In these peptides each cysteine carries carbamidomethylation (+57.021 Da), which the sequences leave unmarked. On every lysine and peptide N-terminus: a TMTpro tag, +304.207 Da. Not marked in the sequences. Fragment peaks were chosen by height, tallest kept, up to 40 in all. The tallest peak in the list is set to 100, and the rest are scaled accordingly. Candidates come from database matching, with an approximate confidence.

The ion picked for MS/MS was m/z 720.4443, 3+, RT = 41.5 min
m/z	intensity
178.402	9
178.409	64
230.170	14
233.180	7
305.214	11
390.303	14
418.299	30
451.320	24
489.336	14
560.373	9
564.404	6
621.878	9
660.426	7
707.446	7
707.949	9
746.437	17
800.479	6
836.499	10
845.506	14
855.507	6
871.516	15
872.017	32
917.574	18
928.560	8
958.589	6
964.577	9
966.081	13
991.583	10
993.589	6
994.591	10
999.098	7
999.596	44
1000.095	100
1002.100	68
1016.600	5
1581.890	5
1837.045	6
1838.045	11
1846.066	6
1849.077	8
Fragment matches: y1 (451.320) | y2 (564.404) | y6 (917.574) | y10 2+ (707.446) | y12 2+ (800.479) | y14 2+ (871.516) | b1 (418.299) | b2 (489.336) | b3 (560.373) | b5 (746.437) | b6 (845.506) | b7 (958.589) | b9 2+ (621.878) | a1 (390.303) | cleaved tag (305.214) | y10 2+ iso1 (707.949)
Likeliest peptide: IAAGEVIQRPANAIK
Match probability: 99%
Competing matches: -
PTMs: only the fixed ones
Chemical formula: C84[13C]14H169N23[15N]4O26
Theoretical neutral mass: 2158.3083 Da
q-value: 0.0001
Protein: DNA mismatch repair protein Mlh1 (MLH1, P40692)
Position in protein: 19-33
Protein's organism: Homo sapiens
Neutral mass: 2158.311 Da

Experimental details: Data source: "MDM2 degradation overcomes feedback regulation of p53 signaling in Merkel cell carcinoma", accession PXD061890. The sample derives from Homo sapiens. Peptides were produced with trypsin as the protease. Which instrument and fragmentation? Orbitrap Fusion Lumos and HCD.